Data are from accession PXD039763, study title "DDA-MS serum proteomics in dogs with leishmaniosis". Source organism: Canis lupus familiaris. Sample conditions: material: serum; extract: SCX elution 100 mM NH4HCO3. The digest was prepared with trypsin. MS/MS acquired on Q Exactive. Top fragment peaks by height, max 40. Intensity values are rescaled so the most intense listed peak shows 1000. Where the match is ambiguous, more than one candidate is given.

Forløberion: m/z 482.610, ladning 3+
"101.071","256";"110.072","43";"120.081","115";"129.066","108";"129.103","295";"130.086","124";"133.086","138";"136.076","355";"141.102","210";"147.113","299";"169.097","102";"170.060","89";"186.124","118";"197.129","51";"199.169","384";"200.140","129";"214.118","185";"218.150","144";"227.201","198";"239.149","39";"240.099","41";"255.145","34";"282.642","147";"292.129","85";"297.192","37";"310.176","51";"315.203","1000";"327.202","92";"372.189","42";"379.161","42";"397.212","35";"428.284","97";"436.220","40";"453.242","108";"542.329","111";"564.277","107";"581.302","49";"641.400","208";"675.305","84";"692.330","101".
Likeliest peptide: [+57.0215]-KSYQQIVNIPAK (high)
Modifications: carbamidomethylation on the N-terminus
Molecular formula: C65H108N18O19
Bonds covered: 10 of 11
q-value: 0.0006
Protein: Complement C3 (C3, A0A8C0NYP3)
Residues: 930-941
Observed mass: 1444.808 Da
Stretches of unproven order: S2-Y3
Matched peaks:
"101.071","256" immonium Q;"110.072","43" ?;"120.081","115" ?;"129.066","108" ?;"129.103","295" y(1)-H2O;"130.086","124" y(1)-NH3;"133.086","138" ?;"136.076","355" immonium Y;"141.102","210" PA-CO internal;"147.113","299" y(1);"169.097","102" PA internal;"170.060","89" ?;"186.124","118" b(1);"197.129","51" ?;"199.169","384" ?;"200.140","129" y(2)-H2O;"214.118","185" VN internal;"218.150","144" y(2);"227.201","198" ?;"239.149","39" ?;"240.099","41" ?;"255.145","34" b(2)-H2O;"282.642","147" b(4)++;"292.129","85" YQ internal;"297.192","37" y(3)-H2O;"310.176","51" ?;"315.203","1000" y(3);"327.202","92" IVN internal;"372.189","42" ?;"379.161","42" SYQ internal;"397.212","35" ?;"428.284","97" y(4);"436.220","40" b(3);"453.242","108" ?;"542.329","111" y(5);"564.277","107" b(4);"581.302","49" ?;"641.400","208" y(6);"675.305","84" b(5)-NH3;"692.330","101" b(5).